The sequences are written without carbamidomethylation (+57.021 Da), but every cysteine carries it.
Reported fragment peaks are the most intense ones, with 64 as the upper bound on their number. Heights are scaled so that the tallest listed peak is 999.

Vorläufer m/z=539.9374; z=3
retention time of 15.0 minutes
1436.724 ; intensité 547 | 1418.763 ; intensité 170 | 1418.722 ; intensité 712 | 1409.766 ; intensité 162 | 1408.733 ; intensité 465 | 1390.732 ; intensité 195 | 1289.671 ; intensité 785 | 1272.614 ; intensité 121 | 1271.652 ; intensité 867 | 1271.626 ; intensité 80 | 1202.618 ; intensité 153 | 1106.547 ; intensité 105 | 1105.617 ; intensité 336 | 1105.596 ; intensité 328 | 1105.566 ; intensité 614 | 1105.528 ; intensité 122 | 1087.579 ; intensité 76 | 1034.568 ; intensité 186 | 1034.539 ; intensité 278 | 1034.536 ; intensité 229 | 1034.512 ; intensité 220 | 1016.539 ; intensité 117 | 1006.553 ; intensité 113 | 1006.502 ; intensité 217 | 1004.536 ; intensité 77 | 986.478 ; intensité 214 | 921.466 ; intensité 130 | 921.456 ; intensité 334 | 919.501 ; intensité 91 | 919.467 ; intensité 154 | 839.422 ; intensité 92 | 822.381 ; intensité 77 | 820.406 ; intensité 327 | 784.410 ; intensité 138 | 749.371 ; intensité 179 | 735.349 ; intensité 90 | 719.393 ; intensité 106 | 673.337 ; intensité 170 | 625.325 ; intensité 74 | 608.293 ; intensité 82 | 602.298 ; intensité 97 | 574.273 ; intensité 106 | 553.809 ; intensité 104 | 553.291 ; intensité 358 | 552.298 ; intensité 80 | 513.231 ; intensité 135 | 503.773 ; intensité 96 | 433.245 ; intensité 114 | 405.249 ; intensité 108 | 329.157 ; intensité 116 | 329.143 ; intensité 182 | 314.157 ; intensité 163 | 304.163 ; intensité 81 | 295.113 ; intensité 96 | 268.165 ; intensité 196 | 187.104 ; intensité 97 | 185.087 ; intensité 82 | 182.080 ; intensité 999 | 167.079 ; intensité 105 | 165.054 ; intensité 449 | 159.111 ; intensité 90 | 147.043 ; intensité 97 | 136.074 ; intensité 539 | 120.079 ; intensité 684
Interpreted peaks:
  182.080 y1
  513.231 y4
  433.245 b4
  784.410 b7
  921.456 b8
  1034.539 b9
  1105.566 b10
  553.291 b10²⁺
  1202.618 b11
  1289.671 b12
  1436.724 b13
  268.165 b3-H2O
  1016.539 b9-H2O
  1087.579 b10-H2O
  1271.652 b12-H2O
  1418.722 b13-H2O
  159.111 a2
  405.249 a4
  1408.733 a13
  120.079 immonium F
  136.074 immonium Y
Peptide call: VSVFVDHHLAPSFY (confident, 99%)
Modified residues: none | Elemental formula: C78H108N18O20 | Explained intensity: 57% | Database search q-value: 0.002 | Observed mass: 1616.790 Da | Stretches of unproven order: V1-F4, V5-H7

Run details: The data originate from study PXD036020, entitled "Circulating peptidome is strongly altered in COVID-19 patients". Biological source: Homo sapiens. Sample details: material: citrate plasma; extract: peptides (anion exchange enrichment, C18 SPE); clinical group: SARS-CoV-2 negative control. Enzyme: none (no digestion step). Spectra were acquired on Q Exactive Plus.